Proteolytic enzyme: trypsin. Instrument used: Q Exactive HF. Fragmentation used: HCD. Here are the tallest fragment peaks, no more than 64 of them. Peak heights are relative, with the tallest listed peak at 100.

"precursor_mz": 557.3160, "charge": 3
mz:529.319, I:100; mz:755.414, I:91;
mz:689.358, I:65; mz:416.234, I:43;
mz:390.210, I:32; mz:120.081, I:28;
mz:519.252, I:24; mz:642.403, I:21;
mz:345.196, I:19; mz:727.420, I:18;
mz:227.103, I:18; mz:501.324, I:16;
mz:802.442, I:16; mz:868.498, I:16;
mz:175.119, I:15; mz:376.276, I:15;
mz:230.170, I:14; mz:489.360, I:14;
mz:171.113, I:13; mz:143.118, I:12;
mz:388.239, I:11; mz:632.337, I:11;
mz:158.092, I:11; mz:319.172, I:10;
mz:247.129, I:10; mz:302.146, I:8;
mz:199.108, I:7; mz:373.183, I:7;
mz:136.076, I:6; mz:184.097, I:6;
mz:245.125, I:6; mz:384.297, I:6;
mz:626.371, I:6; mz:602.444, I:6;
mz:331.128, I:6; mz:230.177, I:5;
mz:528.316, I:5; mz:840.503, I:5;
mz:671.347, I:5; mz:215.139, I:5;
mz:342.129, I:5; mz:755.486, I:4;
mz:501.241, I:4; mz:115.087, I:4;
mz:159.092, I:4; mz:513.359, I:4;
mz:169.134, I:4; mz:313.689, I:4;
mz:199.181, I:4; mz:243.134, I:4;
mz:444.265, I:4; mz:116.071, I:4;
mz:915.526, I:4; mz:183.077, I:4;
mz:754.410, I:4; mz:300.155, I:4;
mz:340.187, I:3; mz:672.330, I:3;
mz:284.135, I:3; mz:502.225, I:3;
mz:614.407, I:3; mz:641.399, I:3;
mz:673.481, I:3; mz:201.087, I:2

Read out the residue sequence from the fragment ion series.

The precursor ion at m/z 557.3160 carries charge 3+, so its neutral mass is 1668.926 Da.

y series, read from the C-terminus, starting from water plus a proton (19.018):
y1 175.119: +156.101 = R
y3 319.172: +144.053 = tentatively G + S, order unknown
y4 390.210: +71.038 = A
y5 519.252: +129.042 = E
y6 632.337: +113.085 = L/I
y7 689.358: +57.021 = G
y8 802.442: +113.084 = L/I
y9 915.526: +113.084 = L/I
From the final y ion to the whole peptide (MH+): 754.41 = a gap, not read here

b ladder as read from the N-terminus, with a proton (1.007) as the base:
b1 345.196: +344.189 = D with the terminal +229.16
b2 416.234: +71.038 = A
b3 529.319: +113.085 = L/I
b4 626.371: +97.052 = P
b5 755.414: +129.043 = E
b6 868.498: +113.084 = L/I

Result: (tmt)-DALPELLGLEA<144.053>R, incomplete where a mass is shown. Mass does not tell L from I, so L stands for either.

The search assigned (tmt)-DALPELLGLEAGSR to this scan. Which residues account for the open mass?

- GS: calculated 144.053, observed 144.053
Its calculated mass is 1668.925 Da, and the precursor gives 1668.926.

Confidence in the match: 99%
Ion assignments:
143.118,internal LG-CO
158.092,y1-NH3
171.113,internal LG
175.119,y1
183.077,internal EA-H2O
199.108,internal PE-CO
201.087,internal EA
215.139,internal EL-CO
227.103,internal PE
230.170,cleaved tag
243.134,internal EL
245.125,y2-NH3
300.155,internal GLE
302.146,y3-NH3
319.172,y3
340.187,internal LPE
345.196,b1
373.183,y4-NH3
388.239,a2
390.210,y4
416.234,b2
501.241,y5-H2O
501.324,a3
502.225,y5-NH3
519.252,y5
529.319,b3
626.371,b4
632.337,y6
671.347,y7-H2O
672.330,y7-NH3
689.358,y7
727.420,a5
755.414,b5
802.442,y8
840.503,a6
868.498,b6
915.526,y9